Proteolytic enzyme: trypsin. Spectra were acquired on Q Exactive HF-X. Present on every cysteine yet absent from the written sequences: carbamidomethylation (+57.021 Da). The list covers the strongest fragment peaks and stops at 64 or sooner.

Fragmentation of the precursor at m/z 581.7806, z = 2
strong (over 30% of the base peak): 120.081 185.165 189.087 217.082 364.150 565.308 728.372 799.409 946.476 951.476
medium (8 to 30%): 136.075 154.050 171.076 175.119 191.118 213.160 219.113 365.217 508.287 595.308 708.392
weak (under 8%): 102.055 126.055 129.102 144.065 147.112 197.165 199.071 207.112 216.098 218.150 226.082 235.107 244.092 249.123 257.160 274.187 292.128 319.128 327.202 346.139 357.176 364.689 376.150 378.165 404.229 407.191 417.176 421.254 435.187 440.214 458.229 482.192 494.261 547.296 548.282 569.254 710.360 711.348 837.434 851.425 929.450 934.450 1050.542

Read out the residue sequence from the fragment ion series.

Precursor at m/z 581.7806 and 2+, hence neutral mass 1161.547 Da.

The y-ion series, read from the C-terminus, with a start of 19.018 (water plus a proton):
y1 175.119: +156.101 = R
y2 274.187: +99.068 = V
y3 421.254: +147.067 = F
y4 508.287: +87.033 = S
y5 565.308: +57.021 = G
y6 728.372: +163.064 = Y
y7 799.409: +71.037 = A
y8 946.476: +147.067 = F
From the final y ion to the full peptide (MH+): 216.08 = possibly D + T, or E + S

For the b series, read from the N-terminus and start from a proton (1.007):
b2 217.082: +216.075 = possibly D + T, or E + S
b3 364.150: +147.068 = F
b4 435.187: +71.037 = A

The steps fix [216.075 Da]FAYGSFVR, where a mass stands for residues that they leave open.

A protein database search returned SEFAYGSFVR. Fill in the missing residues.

- SE: calculated 216.075, observed 216.075
Calculated mass 1161.545 Da; observed 1161.547 Da.

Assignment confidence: 99%
Marked peaks: imm. E 102.055 | imm. F 120.081 | imm. Y 136.075 | y1 175.119 | a2 189.087 | internal FA-CO 191.118 | b2-H2O 199.071 | internal AY-CO 207.112 | b2 217.082 | internal FA 219.113 | internal AY 235.107 | y2-NH3 257.160 | y2 274.187 | internal AYG 292.128 | b3-H2O 346.139 | b3 364.150 | y6^2 364.689 | y3-NH3 404.229 | a4 407.191 | b4-H2O 417.176 | y3 421.254 | b4 435.187 | y4 508.287 | y5-H2O 547.296 | y5-NH3 548.282 | y5 565.308 | y6-H2O 710.360 | y6-NH3 711.348 | y6 728.372 | y7 799.409 | y8-NH3 929.450 | y8 946.476